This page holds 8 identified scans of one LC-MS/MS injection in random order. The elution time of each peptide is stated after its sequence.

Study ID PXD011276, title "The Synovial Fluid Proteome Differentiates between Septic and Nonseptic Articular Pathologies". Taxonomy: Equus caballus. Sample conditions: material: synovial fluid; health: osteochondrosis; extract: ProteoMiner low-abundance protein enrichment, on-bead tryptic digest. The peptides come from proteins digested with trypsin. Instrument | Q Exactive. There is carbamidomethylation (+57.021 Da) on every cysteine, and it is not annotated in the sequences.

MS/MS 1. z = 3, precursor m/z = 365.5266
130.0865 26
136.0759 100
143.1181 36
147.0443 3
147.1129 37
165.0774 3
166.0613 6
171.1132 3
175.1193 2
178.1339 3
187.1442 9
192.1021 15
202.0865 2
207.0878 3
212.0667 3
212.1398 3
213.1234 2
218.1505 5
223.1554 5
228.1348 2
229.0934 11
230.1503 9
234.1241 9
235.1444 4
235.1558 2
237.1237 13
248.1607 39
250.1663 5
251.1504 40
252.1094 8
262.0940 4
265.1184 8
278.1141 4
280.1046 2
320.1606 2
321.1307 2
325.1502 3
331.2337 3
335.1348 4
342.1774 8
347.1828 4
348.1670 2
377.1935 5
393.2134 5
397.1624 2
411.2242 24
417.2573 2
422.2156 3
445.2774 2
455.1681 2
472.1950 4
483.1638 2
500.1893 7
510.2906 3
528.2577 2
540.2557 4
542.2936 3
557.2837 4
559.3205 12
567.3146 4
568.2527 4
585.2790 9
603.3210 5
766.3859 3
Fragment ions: y1 147.1129 | y2 248.1607 | y3 411.2242 | y4 510.2906 | y5 567.3146 | b2 251.1504 | b4 528.2577 | b5 585.2790 | y1-NH3 130.0865 | y2-H2O 230.1503 | y3-H2O 393.2134 | b3-H2O 347.1828 | b3-NH3 348.1670 | b5-NH3 568.2527 | a2 223.1554 | a5 557.2837 | int(YT-CO) 237.1237 | int(HN) 252.1094 | int(YT) 265.1184 | int(NY) 278.1141 | int(YGV) 320.1606 | int(NYG) 335.1348 | int(HNYG) 472.1950 | imm(Y) 136.0759
Possible peptides:
#1 LHNYGVYTK (prob. 99%)
Recorded at 20.3 min

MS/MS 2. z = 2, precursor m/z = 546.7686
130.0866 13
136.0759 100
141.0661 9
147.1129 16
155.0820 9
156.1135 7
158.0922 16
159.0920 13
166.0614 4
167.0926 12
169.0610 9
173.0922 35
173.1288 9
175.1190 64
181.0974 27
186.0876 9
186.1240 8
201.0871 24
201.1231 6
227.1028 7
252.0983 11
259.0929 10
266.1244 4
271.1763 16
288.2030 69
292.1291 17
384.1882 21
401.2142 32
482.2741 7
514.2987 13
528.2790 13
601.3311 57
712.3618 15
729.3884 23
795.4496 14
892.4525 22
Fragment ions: y1 175.1190 | y3 401.2142 | y4 514.2987 | y5 601.3311 | y6 729.3884 | y7 892.4525 | b2 201.0871 | y1-NH3 158.0922 | y3-NH3 384.1882 | y6-NH3 712.3618 | a2 173.0922 | int(SL-CO) 173.1288 | int(SL) 201.1231 | int(PE) 227.1028 | int(YQ) 292.1291 | imm(Y) 136.0759
Possible peptides:
#1 AEYQSLPER (prob. 99%)
Recorded at 25.0 min

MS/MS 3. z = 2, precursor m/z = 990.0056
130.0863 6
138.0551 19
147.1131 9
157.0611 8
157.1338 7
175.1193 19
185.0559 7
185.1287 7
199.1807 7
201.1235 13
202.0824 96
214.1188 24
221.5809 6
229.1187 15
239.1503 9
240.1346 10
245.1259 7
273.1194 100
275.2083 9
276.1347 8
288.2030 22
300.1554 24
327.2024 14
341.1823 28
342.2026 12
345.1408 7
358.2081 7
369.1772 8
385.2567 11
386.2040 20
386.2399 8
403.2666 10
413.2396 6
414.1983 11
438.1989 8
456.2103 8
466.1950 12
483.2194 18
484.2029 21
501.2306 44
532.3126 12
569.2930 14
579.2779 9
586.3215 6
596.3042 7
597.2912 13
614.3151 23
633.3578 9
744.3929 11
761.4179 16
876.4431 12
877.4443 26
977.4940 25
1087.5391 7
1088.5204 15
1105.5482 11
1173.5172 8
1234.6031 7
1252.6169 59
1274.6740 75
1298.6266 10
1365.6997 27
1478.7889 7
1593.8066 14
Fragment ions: y1 147.1131 | y2 275.2083 | y3 403.2666 | y4 532.3126 | y5 633.3578 | y6 761.4179 | y7 876.4431 | y8 977.4940 | y9 1105.5482 | y10 1252.6169 | y11 1365.6997 | y12 1478.7889 | y13 1593.8066 | b2 202.0824 | b3 273.1194 | b4 386.2040 | b5 501.2306 | b6 614.3151 | y1-NH3 130.0863 | y3-H2O 385.2567 | y3-NH3 386.2399 | y6-NH3 744.3929 | y9-H2O 1087.5391 | y9-NH3 1088.5204 | y10-H2O 1234.6031 | b2-NH3 185.0559 | b4-NH3 369.1772 | b5-H2O 483.2194 | b5-NH3 484.2029 | b6-H2O 596.3042 | b6-NH3 597.2912 | a3 245.1259 | a4 358.2081 | a6 586.3215 | int(AL-CO) 157.1338 | int(AL) 185.1287 | int(LD-CO) 201.1235 | int(LD) 229.1187 | int(FQ) 276.1347 | int(ALD) 300.1554 | int(LDI) 342.2026 | int(QTD) 345.1408 | int(ALDI) 413.2396 | int(NALD) 414.1983
Possible peptides:
#1 SNALDIIFQTDQTEQKK (prob. 99%)
Recorded at 47.0 min

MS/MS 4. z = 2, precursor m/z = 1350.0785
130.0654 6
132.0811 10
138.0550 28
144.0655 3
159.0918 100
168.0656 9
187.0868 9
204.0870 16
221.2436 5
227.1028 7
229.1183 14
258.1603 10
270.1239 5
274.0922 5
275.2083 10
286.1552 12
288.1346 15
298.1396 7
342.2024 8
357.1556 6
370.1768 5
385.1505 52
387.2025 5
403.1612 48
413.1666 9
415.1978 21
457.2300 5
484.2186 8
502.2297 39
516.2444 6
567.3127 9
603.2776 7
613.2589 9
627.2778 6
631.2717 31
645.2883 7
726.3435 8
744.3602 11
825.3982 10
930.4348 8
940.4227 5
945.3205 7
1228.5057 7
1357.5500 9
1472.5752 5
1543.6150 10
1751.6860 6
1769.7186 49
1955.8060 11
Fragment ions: y2 275.2083 | y4 567.3127 | y6 825.3982 | y7 940.4227 | y9 1228.5057 | y10 1357.5500 | y11 1472.5752 | y12 1543.6150 | y14 1769.7186 | y15 1955.8060 | b3 403.1612 | b4 502.2297 | b5 631.2717 | b6 744.3602 | b7 930.4348 | y14-H2O 1751.6860 | b3-H2O 385.1505 | b4-H2O 484.2186 | b5-H2O 613.2589 | b6-H2O 726.3435 | a5 603.2776 | int(PE) 227.1028 | int(VE) 229.1183 | int(WV-CO) 258.1603 | int(TW-H2O) 270.1239 | int(WV) 286.1552 | int(TW) 288.1346 | int(PEA) 298.1396 | int(VEL) 342.2024 | int(TWV) 387.2025 | int(PEAD) 413.1666 | int(WVE) 415.1978 | int(TWVE) 516.2444 | imm(W) 159.0918
Possible peptides:
#1 DTWVELWPEADECQDEEYEKK (prob. 99%)
Recorded at 54.7 min

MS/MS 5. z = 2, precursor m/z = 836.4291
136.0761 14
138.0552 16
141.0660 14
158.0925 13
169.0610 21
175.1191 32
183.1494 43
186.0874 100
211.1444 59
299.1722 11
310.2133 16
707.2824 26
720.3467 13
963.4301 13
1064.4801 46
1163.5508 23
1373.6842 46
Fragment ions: y1 175.1191 | y5 720.3467 | y7 963.4301 | y8 1064.4801 | y9 1163.5508 | y11 1373.6842 | b2 186.0874 | b3 299.1722 | b2-NH3 169.0610 | a2 158.0925 | int(LP-CO) 183.1494 | int(LP) 211.1444 | int(PLV) 310.2133
Possible peptides:
#1 ANLPLVTNEECQKR (prob. 99%)
Recorded at 28.5 min

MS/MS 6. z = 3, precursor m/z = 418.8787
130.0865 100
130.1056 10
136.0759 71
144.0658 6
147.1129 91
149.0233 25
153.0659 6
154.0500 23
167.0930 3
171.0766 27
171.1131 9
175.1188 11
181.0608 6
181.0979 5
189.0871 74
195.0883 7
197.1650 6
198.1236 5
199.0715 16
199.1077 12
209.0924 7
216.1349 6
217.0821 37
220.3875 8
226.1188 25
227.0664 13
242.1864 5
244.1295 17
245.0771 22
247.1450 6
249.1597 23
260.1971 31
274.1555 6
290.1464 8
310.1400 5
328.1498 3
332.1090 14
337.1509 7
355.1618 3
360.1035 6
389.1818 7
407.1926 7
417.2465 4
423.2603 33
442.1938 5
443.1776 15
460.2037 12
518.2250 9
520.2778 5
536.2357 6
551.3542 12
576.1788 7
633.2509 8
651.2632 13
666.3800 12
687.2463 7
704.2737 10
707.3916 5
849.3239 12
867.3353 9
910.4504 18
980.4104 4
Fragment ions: y1 147.1129 | y2 260.1971 | y3 423.2603 | y4 551.3542 | y5 666.3800 | y7 910.4504 | b2 216.1349 | b4 460.2037 | b6 704.2737 | y1-NH3 130.0865 | y2-H2O 242.1864 | b2-H2O 198.1236 | b2-NH3 199.1077 | b3-NH3 328.1498 | b4-H2O 442.1938 | b4-NH3 443.1776 | b6-NH3 687.2463 | int(SE-CO) 189.0871 | int(SE-H2O) 199.0715 | int(SE) 217.0821 | int(ED-H2O) 227.0664 | int(DK) 244.1295 | int(ED) 245.0771 | int(SED) 332.1090 | int(DED) 360.1035 | int(DKY) 407.1926 | int(DKYL) 520.2778 | int(EDKY) 536.2357 | imm(Y) 136.0759
Possible peptides:
#1 KSEDEDKYLK (prob. 99%)
Recorded at 15.6 min

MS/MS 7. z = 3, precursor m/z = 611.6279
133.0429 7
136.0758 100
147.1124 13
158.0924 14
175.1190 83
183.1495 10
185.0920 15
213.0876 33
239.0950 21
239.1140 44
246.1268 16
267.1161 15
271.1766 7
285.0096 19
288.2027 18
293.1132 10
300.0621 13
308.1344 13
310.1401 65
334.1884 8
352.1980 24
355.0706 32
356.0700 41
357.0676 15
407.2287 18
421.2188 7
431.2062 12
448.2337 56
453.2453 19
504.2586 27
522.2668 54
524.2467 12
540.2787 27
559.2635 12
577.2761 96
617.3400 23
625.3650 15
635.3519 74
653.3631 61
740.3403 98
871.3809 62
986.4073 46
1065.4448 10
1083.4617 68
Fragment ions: y1 175.1190 | y2 288.2027 | y3 448.2337 | y4 577.2761 | y5 740.3403 | y6 871.3809 | y7 986.4073 | y8 1083.4617 | b3 352.1980 | b4 453.2453 | b5 540.2787 | b6 653.3631 | y1-NH3 158.0924 | y2-NH3 271.1766 | y3-NH3 431.2062 | y4-H2O 559.2635 | y8-H2O 1065.4448 | b3-H2O 334.1884 | b5-H2O 522.2668 | b6-H2O 635.3519 | a6 625.3650 | int(PD-CO) 185.0920 | int(PD) 213.0876 | int(TH) 239.1140 | int(YE) 293.1132 | int(PPD) 310.1401 | imm(C(cam)) 133.0429 | imm(Y) 136.0758
Possible peptides:
#1 LTHTSLPPDMYECLR (prob. 99%)
Recorded at 38.4 min

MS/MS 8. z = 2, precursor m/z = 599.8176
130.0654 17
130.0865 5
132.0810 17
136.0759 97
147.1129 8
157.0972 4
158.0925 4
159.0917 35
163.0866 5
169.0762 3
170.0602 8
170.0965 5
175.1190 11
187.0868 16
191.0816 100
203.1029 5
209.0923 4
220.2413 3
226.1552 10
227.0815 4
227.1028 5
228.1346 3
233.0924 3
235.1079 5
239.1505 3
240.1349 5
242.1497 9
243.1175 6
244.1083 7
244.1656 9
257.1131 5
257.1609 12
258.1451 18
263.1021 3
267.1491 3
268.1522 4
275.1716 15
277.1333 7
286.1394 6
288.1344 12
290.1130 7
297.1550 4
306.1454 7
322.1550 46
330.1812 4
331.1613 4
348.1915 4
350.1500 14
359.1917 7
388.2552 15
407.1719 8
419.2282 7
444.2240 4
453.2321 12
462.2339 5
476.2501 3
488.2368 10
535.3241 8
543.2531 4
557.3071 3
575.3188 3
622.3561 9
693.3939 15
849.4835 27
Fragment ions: y1 147.1129 | y2 275.1716 | y3 388.2552 | y4 535.3241 | y5 622.3561 | y6 693.3939 | y8 849.4835 | b2 350.1500 | b3 407.1719 | y1-NH3 130.0865 | y2-H2O 257.1609 | y2-NH3 258.1451 | a2 322.1550 | int(GV) 157.0972 | int(GVA) 228.1346 | int(SF) 235.1079 | int(LQ) 242.1497 | int(WG) 244.1083 | int(ASF-H2O) 288.1344 | int(ASF) 306.1454 | int(SFL-H2O) 330.1812 | int(SFL) 348.1915 | int(ASFL) 419.2282 | int(SFLQ) 476.2501 | imm(Y) 136.0759 | imm(W) 159.0917
Possible peptides:
#1 YWGVASFLQK (prob. 99%)
Recorded at 53.5 min